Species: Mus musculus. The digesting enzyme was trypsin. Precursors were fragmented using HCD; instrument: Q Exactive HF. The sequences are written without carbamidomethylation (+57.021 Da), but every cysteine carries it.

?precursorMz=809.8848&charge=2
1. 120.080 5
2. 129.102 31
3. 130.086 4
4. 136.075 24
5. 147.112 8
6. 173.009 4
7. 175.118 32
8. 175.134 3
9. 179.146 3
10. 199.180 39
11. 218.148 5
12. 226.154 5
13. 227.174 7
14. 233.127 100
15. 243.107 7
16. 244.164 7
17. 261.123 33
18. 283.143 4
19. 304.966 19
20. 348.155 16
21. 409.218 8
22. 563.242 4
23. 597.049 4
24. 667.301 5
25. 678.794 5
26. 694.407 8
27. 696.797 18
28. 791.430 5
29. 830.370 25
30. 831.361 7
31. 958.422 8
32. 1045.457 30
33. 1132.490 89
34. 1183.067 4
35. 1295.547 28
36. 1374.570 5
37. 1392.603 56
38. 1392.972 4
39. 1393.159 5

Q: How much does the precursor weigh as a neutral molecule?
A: Applying (m/z − 1.00728) × 2 yields 1617.755 Da.

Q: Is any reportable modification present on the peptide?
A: None.

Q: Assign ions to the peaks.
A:
m/z 136.08: immonium Y
m/z 175.12: y_1
m/z 199.18: a_2
m/z 227.17: b_2
m/z 233.13: internal PY-CO
m/z 261.12: internal PY
m/z 348.16: internal PYS
m/z 409.22: y_3
m/z 563.24: internal PYSSQ
m/z 667.30: y_5
m/z 696.80: y_11²⁺
m/z 830.37: y_6
m/z 958.42: y_7
m/z 1045.46: y_8
m/z 1132.49: y_9
m/z 1295.55: y_10
m/z 1392.60: y_11

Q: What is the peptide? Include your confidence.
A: IIPYSSQYEEAYR 99%

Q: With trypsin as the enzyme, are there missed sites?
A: No site was missed.

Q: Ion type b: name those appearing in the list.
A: b2.